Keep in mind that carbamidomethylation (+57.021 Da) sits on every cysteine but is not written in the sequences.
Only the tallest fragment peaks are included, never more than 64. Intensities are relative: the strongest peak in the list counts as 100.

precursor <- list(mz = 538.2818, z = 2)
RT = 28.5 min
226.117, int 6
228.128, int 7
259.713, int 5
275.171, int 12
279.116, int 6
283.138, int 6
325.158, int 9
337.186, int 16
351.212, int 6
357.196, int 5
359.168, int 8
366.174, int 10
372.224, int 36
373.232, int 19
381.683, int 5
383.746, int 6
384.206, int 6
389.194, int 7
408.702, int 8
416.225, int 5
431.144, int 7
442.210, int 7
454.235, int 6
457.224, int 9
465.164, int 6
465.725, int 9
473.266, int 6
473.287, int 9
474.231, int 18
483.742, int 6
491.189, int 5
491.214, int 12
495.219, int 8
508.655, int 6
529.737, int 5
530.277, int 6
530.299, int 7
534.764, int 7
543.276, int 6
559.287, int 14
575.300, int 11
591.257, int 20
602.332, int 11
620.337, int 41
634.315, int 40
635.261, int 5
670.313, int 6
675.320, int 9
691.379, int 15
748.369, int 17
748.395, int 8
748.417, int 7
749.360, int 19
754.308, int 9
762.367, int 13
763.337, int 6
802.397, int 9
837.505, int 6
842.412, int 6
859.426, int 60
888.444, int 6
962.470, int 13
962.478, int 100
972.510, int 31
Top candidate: LMT(-18.01)GAFTPQK (high, 90%)
Mods: dehydration on T3
Chemical formula: C49H78N12O13S
Precursor error: -3.9 ppm
Species: Caulobacter vibrioides
Order not fixed by the main ion series: Q9-K10
Peak identities: 275.17 is y2 | 337.19 is y6-H2O^2 | 359.17 is internal T(-18.01)GAF | 372.22 is y3 | 416.23 is y8^2 | 473.27 is y4 | 474.23 is internal FTPQ | 602.33 is y5-H2O | 620.34 is y5 | 691.38 is y6 | 748.40 is y7 | 962.48 is y9

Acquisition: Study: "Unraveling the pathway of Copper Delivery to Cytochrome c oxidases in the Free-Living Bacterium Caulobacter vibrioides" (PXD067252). This one is from Caulobacter vibrioides NA1000. Experimental condition: strain: NA1000; material: whole cells. Peptides were generated by digestion with trypsin. The instrument in this experiment was timsTOF Pro.